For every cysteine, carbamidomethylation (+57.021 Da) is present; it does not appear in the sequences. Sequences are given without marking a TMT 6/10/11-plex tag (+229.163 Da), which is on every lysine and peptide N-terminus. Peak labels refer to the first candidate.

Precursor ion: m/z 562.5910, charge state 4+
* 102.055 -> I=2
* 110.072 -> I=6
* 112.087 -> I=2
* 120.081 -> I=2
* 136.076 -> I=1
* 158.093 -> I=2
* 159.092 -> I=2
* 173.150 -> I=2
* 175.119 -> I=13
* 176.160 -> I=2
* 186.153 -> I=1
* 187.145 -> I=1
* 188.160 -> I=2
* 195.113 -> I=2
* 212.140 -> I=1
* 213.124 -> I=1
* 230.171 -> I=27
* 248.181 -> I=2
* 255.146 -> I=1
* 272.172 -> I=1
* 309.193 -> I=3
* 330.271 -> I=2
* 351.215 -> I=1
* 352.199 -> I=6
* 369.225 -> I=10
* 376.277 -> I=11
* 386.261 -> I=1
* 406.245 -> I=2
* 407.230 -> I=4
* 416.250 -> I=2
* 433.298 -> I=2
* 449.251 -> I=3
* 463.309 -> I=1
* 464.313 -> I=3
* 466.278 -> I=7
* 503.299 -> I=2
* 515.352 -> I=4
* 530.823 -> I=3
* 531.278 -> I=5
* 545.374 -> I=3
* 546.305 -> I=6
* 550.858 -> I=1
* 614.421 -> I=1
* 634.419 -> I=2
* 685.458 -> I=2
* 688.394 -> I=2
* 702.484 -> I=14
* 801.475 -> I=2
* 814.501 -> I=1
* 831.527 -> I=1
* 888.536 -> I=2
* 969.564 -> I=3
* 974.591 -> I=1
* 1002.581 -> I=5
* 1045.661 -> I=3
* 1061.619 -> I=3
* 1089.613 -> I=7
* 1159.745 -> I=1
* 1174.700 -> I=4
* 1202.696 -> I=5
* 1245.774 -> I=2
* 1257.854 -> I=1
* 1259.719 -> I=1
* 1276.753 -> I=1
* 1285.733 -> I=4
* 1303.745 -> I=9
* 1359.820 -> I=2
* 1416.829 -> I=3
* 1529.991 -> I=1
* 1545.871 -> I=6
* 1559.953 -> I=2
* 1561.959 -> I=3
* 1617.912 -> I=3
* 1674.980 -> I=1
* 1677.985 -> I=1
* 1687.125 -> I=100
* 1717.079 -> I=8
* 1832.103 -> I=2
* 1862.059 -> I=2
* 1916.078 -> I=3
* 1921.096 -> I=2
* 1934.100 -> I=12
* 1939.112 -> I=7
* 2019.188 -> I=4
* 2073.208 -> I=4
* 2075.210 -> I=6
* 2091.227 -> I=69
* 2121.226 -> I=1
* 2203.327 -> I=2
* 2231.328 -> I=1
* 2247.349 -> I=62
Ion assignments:
y1: 175.119
y4: 702.484
y5: 831.527
y7: 1045.661
y9: 1245.774
y10: 1359.820
y11: 1717.079
y12: 1832.103
b1: 416.250
b2: 531.278
b3: 888.536
b4: 1002.581
b5: 1089.613
b6: 1202.696
b7: 1303.745
b8: 1416.829
b9: 1545.871
y1-NH3: 158.093
y2-NH3: 515.352
y3-NH3: 614.421
y4-NH3: 685.458
y5-NH3: 814.501
b7-H2O: 1285.733
a4: 974.591
a5: 1061.619
a6: 1174.700
precursor: 2247.349
imm. E: 102.055
imm. R-NH3: 112.087
imm. W: 159.092
whole tag: 230.171
Peptide matches:
1) WDKNSLTLEAVKR: 0.99
Modifications: only the fixed ones
Calculated monoisotopic mass: 2246.3355 Da
Taxon: Homo sapiens
Neutral mass: 2246.335 Da

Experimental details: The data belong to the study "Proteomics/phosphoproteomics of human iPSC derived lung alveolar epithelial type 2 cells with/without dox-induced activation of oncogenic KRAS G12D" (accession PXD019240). The analysed material came from Homo sapiens. Sample details: strain: iPSC line with NKX2-1 GFP and SFTPC tdTomato reporters; material: iPSC-derived alveolar epithelial type 2 cells; genotype: doxycycline-inducible KRAS G12D in AAVS1; extract: whole proteome; tmt mix: doxycycline vs vehicle. The protease used was trypsin. Data were collected on Q Exactive HF-X. Fragments with a clear isotope pattern were recalculated as singly charged ions.